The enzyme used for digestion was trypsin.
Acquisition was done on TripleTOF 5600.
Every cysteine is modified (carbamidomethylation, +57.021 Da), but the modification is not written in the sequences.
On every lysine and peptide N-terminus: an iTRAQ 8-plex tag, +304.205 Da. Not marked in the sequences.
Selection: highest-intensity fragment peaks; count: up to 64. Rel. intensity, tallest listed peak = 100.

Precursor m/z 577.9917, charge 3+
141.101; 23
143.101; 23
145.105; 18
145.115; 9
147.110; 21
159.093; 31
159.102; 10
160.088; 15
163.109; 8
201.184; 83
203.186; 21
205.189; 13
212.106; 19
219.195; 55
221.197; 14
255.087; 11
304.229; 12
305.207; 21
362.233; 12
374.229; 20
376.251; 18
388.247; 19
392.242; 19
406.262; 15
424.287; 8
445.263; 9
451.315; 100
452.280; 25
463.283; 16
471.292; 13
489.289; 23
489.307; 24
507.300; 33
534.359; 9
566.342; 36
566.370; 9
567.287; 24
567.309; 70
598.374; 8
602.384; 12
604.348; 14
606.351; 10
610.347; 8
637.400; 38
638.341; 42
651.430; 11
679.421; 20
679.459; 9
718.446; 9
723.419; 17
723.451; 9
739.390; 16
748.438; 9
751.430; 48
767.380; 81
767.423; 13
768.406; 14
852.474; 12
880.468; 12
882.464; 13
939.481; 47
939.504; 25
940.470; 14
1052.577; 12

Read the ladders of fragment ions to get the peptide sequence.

The uncharged mass of the precursor at m/z 577.9917 (3+) is 1730.953 Da.

The y ions, taken from the C-terminus, build up from water plus a proton (19.018):
y1 451.315: +432.297 = K(+304.21)
y2 637.400: +186.085 = W
y4 852.474: +215.074 = perhaps N + T, or Q + S (order unknown)
Delta mass, final y ion to intact peptide (MH+): 879.49 = an unassigned stretch

Beginning at a proton (1.007), read the b ions from the N-terminus:
b1 452.280: +451.273 = F with the terminal +304.21
b2 567.309: +115.029 = D
b3 638.341: +71.032 = A
b4 767.380: +129.039 = E
b5 880.468: +113.088 = L/I

Together the steps give FDAEL(215.074 Da)WK, with each open stretch written as its mass. L = Leu or Ile.

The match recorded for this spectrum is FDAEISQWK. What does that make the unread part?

215.074 Da is SQ, whose residues add up to 215.091.
Calculated mass 1730.945 Da; observed 1730.953 Da.

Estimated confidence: 0.90
Peak annotations:
- y1, 451.315
- b4, 767.380
- b2, 567.309
- b3, 638.341
- y2, 637.400
- imm(W), 159.093
- b1, 452.280
- a4, 739.390
- y4, 852.474
- b5, 880.468
- y3-NH3, 748.438
- a3, 610.347
- a1, 424.287